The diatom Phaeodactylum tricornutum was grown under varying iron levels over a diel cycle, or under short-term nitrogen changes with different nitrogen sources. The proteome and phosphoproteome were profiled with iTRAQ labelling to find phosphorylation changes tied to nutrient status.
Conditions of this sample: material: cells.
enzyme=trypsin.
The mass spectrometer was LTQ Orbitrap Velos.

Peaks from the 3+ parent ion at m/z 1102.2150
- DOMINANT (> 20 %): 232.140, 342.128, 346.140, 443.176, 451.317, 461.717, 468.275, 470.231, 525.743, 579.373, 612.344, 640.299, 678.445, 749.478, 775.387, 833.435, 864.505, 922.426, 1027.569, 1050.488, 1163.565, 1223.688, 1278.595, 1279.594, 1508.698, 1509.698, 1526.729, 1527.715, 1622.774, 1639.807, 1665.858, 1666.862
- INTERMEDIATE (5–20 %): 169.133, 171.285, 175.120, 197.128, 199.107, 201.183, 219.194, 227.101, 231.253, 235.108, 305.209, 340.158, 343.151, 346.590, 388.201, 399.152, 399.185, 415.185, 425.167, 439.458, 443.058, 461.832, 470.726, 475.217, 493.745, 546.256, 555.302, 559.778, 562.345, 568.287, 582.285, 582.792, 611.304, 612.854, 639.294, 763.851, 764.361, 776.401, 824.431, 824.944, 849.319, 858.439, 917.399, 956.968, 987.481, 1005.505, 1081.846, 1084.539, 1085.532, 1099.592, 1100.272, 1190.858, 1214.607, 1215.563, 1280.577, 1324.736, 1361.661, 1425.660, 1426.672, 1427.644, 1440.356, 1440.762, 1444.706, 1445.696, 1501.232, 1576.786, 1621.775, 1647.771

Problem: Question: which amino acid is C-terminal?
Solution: Lysine, i.e. K.

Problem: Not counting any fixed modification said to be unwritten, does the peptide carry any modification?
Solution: Affirmative: an iTRAQ 8-plex tag on the N-terminus, oxidation on M5 and an iTRAQ 8-plex tag on K23.

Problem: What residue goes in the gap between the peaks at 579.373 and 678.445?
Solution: That is a gap of 99.072, so it matches valine (V) (residue mass 99.068).

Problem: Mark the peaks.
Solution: y1 = 451.317, y2 = 579.373, y3 = 678.445, y4 = 749.478, y5 = 864.505, y6 = 1027.569, y8 = 1223.688, y8^2 = 612.344, y9 = 1324.736, y12 = 1665.858, y12^2 = 833.435, b1 = 468.275, b2 = 555.302, b4 = 775.387, b5 = 922.426, b6 = 1050.488, b7 = 1163.565, b8 = 1278.595, b9 = 1425.660, b11 = 1639.807, y2-NH3 = 562.345, y11-NH3^2 = 776.401, y12-H2O^2 = 824.431, b9-CH4SO = 1361.661, b10-H2O = 1508.698, b11-H2O = 1621.775, b11-NH3 = 1622.774, PV-CO internal = 169.133, PV internal = 197.128, TP internal = 199.107, PE internal = 227.101, PED internal = 342.128, PEDT internal = 443.176, PVYD internal = 475.217, PVYDA internal = 546.256, PEDTPV internal = 639.294, tag ion = 305.209, b8 iso1 = 1279.594, b9 iso1 = 1426.672, b10-H2O iso1 = 1509.698, y12 iso1 = 1666.862

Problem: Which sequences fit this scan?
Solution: [+304.2054]-YSGYM[+15.9949]QIDFTIPEDTPVYDAVQK[+304.2054]
Estimated probability: 0.99

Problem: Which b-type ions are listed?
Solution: b1, b2, b4, b5, b6, b7, b8, b9 and b11.